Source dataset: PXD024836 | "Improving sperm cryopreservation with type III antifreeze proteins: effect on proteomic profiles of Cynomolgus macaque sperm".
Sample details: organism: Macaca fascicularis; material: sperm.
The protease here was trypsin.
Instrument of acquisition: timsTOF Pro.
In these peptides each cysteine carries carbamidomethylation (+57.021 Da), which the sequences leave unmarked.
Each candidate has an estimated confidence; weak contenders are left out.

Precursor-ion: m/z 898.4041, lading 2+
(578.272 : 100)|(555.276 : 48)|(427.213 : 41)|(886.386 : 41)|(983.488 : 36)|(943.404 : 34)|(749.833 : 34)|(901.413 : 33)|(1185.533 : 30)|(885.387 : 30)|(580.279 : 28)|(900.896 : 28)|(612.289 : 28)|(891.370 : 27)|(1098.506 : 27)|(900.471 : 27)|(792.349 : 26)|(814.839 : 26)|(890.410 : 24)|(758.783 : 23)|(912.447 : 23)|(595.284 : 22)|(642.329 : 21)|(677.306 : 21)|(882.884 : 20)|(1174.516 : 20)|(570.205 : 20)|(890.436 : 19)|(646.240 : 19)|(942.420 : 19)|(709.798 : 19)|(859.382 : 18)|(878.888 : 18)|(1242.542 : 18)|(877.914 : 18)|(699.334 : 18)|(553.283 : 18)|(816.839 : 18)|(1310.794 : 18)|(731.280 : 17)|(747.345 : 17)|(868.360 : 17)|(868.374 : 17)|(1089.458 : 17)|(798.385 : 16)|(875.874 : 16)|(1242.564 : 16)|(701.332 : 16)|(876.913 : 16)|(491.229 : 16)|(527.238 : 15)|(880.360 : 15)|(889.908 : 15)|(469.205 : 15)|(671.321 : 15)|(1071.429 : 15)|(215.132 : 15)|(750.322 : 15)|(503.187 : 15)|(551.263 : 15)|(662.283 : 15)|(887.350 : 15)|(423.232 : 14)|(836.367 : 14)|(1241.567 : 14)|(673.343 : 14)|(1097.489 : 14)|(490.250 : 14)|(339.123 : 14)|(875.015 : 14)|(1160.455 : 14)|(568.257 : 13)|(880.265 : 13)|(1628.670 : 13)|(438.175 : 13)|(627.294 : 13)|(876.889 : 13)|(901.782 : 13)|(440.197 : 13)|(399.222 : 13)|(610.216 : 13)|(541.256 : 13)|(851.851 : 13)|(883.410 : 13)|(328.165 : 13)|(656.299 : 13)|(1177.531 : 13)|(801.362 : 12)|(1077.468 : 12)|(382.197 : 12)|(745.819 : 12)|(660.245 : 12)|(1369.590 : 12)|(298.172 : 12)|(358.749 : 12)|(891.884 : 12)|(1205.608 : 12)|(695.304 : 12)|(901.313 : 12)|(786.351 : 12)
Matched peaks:
578.272: y5
1097.489: y10
1241.567: y12
1369.590: y13
749.833: y14++
298.172: b3
427.213: b4
555.276: b5
612.289: b6
699.334: b7
885.387: b9
942.420: b10
673.343: y6-H2O
595.284: b6-NH3
868.374: b9-NH3
399.222: a4
889.908: precursor-NH3++
890.410: precursor-NH3++ isotope
1242.564: y12 isotope
Sequence: [Delta:H(2)C(2)]-TGIEQGSDAGYLSESQK (prob. 0.90)
Modifications: an acetaldehyde adduct on the N-terminus
Monoisotopic mass: 1794.8272 Da
Precursor error: -18.7 ppm
Share of listed intensity explained: 26%
Order not fixed by the main ion series: T1-I3, D8-A9, Y11-L12, S13-K17